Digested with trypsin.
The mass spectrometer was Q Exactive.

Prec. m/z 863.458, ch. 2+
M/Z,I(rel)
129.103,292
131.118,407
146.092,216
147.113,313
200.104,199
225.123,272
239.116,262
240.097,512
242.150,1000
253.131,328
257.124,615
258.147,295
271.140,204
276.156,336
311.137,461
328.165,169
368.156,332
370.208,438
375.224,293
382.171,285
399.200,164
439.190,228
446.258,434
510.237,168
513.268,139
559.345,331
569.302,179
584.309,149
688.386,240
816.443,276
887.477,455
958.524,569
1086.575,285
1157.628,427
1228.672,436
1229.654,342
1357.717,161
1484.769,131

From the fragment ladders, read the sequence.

Precursor record: m/z 863.458 | charge 2+ | neutral mass 1724.901 Da.

y-ion ladder, read starting at the C-terminus, from H2O plus a proton (19.018):
y1 147.113: +128.095 = K
y2 276.156: +129.043 = E
y3 375.224: +99.068 = V
y4 446.258: +71.034 = A
y5 559.345: +113.087 = L/I
y6 688.386: +129.041 = E
y7 816.443: +128.057 = Q
y8 887.477: +71.034 = A
y9 958.524: +71.047 = A
y10 1086.575: +128.051 = Q
y11 1157.628: +71.053 = A
y12 1228.672: +71.044 = A
Subtract the last y ion from the whole peptide (MH+): 497.24 = an unresolved gap

Here is the b series, read from the N-terminus and starting from a proton (1.007):
b2 242.150: +241.143 = a gap consistent with L/I + Q
b3 370.208: +128.058 = Q
b5 569.302: +199.094 = a gap consistent with A + Q

The complement of y 1228.672 lies 128.04 from b 370.208: Q

Partial sequence: (241.143 Da)QQAAQAAQELAVEK. Mass does not tell L from I, so L stands for either.

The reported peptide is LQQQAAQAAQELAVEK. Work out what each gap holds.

- LQ: calculated 241.143, observed 241.143
Its calculated mass is 1724.906 Da, and the precursor gives 1724.901.

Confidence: 99%
Explained peaks:
y1-H2O	129.10
y1	147.11
int QA	200.10
b2-NH3	225.12
b2	242.15
int QQ	257.12
y2-H2O	258.15
int QAA	271.14
y2	276.16
b3	370.21
y3	375.22
int QQAA	399.20
y4	446.26
y5	559.35
b5	569.30
y6	688.39
y7	816.44
y8	887.48
y9	958.52
y10	1086.58
y11	1157.63
y12	1228.67
y14	1484.77